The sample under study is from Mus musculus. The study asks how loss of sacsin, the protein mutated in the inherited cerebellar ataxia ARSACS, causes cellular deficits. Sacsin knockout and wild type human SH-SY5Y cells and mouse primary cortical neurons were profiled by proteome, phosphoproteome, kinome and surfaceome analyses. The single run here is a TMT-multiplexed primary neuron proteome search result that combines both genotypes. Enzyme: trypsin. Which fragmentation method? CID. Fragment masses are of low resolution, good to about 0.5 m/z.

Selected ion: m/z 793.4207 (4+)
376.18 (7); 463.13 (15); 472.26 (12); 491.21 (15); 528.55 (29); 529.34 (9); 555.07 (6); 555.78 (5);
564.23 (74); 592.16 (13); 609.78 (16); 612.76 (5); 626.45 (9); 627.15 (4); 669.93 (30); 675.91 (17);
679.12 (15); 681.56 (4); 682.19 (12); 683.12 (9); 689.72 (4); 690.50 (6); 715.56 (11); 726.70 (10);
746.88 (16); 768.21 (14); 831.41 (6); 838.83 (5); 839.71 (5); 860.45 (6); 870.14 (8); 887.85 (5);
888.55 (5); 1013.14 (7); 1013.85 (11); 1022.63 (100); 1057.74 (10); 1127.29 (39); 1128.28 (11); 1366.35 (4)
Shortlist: {"(+229.16)-DASPANTGLAPPPTADQYPSVVLSTDK(+229.16)": 0.60}
Neutral mass: 3169.654 Da
Ions assigned: 376.18: y1; 472.26: b8²⁺; 491.21: y2; 528.55: b9²⁺; 564.23: b10²⁺; 592.16: y3; 612.76: b11²⁺; 679.12: y4; 768.21: b6-NH3; 1013.85: y17-NH3²⁺ or y17-H2O²⁺; 1022.63: y17²⁺; 1057.74: y18²⁺; 1127.29: b10; 1128.28: b10 13C